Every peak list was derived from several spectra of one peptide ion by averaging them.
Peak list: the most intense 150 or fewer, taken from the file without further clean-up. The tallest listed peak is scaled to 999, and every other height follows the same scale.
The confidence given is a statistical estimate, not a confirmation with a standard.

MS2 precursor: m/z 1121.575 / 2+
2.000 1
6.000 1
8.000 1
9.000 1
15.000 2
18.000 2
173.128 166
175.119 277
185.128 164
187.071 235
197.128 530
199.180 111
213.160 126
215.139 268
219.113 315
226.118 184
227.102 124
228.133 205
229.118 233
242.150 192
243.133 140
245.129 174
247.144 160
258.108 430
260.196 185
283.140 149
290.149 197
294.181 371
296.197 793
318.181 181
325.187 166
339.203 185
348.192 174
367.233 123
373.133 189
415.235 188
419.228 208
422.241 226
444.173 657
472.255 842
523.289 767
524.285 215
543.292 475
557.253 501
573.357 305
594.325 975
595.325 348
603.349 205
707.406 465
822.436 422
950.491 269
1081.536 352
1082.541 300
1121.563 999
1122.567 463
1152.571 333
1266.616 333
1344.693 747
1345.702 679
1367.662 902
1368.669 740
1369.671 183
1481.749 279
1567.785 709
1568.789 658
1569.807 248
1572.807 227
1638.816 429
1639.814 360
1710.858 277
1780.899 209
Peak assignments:
- y2 +FK, 294.18
- y3 +Q, 422.24
- y4 +T, 523.29
- y5 +A, 594.33
- y6 +I, 707.41
- y7 +D, 822.44
- y8 +Q, 950.49
- y9 +M, 1081.54
- y10 +A, 1152.57
- y13 +LTN(deam), 1481.75
- y16 +AAS, 1710.86
- b2 +IT, 215.14
- b6, 603.35
- b2-H2O, 197.13
- b3-H2O, 296.20
- p++, 1121.56
- int(FAA), 290.15
- int(VFA), 318.18
- int(TVF), 348.19
- int(TVFA), 419.23
- y4 M+1, 524.29
- y5 M+1, 595.33
- y9 M+1, 1082.54
Top hit: ITVFAAASLTN(deam)AMQDIATQFK
Conf.: very strong, 99%
PTMs: deamidation on N11
Chemical formula: C100H160N24O32S
Calculated monoisotopic mass: 2241.1351 Da
Intensity explained: 39%
Cleavages seen: 13 of 20
Protein: Molybdate-binding protein ModA (modA, P37329)
Taxon: Escherichia coli
Residues the ladder does not order: I1-T2, V3-A5, A7-S8, L9-N11, F20-K21

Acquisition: Organism: Escherichia coli. Precursors were fragmented using HCD.